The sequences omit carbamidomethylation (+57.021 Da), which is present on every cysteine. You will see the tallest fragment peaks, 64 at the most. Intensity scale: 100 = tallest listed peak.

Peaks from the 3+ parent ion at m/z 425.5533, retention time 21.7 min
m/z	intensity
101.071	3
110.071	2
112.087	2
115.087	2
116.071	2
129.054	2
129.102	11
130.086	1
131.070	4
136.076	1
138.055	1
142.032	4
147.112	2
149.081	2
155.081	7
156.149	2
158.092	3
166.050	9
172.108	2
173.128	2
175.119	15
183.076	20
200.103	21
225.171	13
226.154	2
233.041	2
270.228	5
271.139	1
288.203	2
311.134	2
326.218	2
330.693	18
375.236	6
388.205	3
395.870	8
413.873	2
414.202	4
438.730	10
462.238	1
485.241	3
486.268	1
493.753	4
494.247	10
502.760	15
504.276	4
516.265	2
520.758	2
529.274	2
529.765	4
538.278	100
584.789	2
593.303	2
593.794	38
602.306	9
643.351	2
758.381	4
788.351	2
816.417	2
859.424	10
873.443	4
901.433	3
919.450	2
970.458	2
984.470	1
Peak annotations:
Imm-Q: 101.071
Imm-R-NH3: 112.087
y1-NH3: 158.092
a2: 172.108
y1: 175.119
b2-NH3: 183.076
b2: 200.103
b3: 271.139
y2: 288.203
y5++: 330.693
y3: 375.236
y6++: 388.205
y7++: 438.730
y4-H2O: 486.268
y8-H2O++: 493.753
y8-NH3++: 494.247
y8++: 502.760
y4: 504.276
y9-H2O++: 529.274
y9-NH3++: 529.765
y9++: 538.278
y10-H2O++: 593.303
y10-NH3++: 593.794
y10++: 602.306
y5-NH3: 643.351
y6-NH3: 758.381
y7-NH3: 859.424
Matches:
1) AQAQTDRESLR	0.99
Elemental formula: C50H87N19O20 | Precursor error: +0.5 ppm | Matched intensity: 72% | Taxon: Homo sapiens | Precursor neutral mass: 1273.638 Da | Order taken from the database: none

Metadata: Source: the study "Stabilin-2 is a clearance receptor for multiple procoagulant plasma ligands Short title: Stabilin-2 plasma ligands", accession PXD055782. The sample was prepared from Homo sapiens. Streptavidin bead pull-down of biotinylated proteins, on-bead DTT reduction, chloroacetamide alkylation, trypsin digestion, C18 desalting; nano-LC on 50 cm PepMap C18, 180 min gradient, Q Exactive HF data-dependent MS/MS. Experimental condition: material: cultured cells incubated with human plasma; treatment: human plasma and biotin (TurboID proximity labeling); extract: streptavidin pull-down of biotinylated proteins. The proteins were cleaved with trypsin. Note that fragmentation was by HCD.